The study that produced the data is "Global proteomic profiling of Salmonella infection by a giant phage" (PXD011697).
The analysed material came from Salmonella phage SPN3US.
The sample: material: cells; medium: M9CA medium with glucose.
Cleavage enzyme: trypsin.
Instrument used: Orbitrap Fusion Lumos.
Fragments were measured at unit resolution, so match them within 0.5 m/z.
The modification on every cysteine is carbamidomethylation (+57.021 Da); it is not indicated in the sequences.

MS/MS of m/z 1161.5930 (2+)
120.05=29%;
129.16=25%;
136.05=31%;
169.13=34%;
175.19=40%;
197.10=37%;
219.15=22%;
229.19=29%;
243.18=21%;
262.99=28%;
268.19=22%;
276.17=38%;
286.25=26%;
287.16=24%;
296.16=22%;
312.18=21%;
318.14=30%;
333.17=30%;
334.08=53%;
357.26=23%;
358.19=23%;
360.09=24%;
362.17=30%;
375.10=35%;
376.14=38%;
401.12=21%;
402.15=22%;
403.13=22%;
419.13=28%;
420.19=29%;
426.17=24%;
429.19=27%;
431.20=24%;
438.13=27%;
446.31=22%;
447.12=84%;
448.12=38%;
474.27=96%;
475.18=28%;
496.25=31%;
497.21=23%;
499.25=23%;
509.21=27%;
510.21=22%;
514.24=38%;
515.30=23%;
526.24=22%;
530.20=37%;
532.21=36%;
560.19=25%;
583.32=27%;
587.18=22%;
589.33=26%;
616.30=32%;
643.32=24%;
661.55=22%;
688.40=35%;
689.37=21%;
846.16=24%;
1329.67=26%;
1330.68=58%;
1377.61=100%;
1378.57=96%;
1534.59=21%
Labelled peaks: 175.19 is y1 | 276.17 is y2 | 375.10 is y3 | 474.27 is y4 | 589.33 is y5 | 688.40 is y6 | 1377.61 is y12 | 229.19 is b2 | 376.14 is b3 | 447.12 is b4 | 560.19 is b5 | 661.55 is b6 | 846.16 is b8 | 357.26 is y3-H2O | 429.19 is b4-H2O | 643.32 is b6-H2O | 419.13 is a4 | 532.21 is a5 | 120.05 is imm. F | 475.18 is y4 isotope | 1378.57 is y12 isotope
Plausible peptides: {"IDM(ox)ALTQGVPSFMQVVDVVTR": "high, 99%"}
Theoretical neutral mass: 2321.1759 Da
Matched intensity: 43%
Precursor neutral mass: 2321.171 Da
Order not fixed by the main ion series: I1-D2, Q7-G8, P10-V15